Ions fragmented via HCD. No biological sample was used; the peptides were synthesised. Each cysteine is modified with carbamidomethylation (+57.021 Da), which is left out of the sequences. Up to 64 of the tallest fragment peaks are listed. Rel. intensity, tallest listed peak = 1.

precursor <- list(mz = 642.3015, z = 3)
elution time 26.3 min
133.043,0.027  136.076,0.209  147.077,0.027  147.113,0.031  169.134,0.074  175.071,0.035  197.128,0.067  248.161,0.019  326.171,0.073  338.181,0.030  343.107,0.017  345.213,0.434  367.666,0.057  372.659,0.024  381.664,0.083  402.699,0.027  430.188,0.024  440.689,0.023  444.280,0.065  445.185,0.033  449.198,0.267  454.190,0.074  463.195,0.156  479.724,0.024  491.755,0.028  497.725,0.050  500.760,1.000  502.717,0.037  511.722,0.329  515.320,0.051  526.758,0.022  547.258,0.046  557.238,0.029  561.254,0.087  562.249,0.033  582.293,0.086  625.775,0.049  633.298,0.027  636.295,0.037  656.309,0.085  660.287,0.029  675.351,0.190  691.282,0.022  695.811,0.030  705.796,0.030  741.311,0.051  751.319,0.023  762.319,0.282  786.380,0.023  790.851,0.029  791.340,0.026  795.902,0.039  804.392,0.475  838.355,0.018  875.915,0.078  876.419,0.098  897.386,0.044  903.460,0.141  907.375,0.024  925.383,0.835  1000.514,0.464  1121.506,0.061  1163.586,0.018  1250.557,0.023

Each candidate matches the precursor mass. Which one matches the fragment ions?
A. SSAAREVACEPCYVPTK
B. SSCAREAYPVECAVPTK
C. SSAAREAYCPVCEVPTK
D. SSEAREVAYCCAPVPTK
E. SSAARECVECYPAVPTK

SSCAREAYPVECAVPTK, candidate B.

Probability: 0.99
Identified fragments:
ion	m/z
Imm-C(cam)	133.043
Imm-Y	136.076
a2	147.077
y1	147.113
internal PV-28	169.134
b2	175.071
internal PV	197.128
y2	248.161
internal PVE	326.171
y6^2+	338.181
y3	345.213
b7-18^2+	372.659
b7^2+	381.664
y7^2+	402.699
y4	444.280
b8-18^2+	454.190
b8^2+	463.195
y9-18^2+	491.755
y9^2+	500.760
b9-18^2+	502.717
b9^2+	511.722
y5	515.320
internal PVECA	557.238
b10^2+	561.254
y10^2+	582.293
b11^2+	625.775
precursor-18^3+	636.295
internal PVECAV	656.309
y6	675.351
b6	691.282
b12^2+	705.796
b13^2+	741.311
b7	762.319
y7-18	786.380
b14^2+	790.851
y14^2+	795.902
y7	804.392
y15^2+	875.915
y15^2+ iso1	876.419
a8	897.386
y8	903.460
b8-18	907.375
b8	925.383
y9	1000.514
b10	1121.506
y10	1163.586
b11	1250.557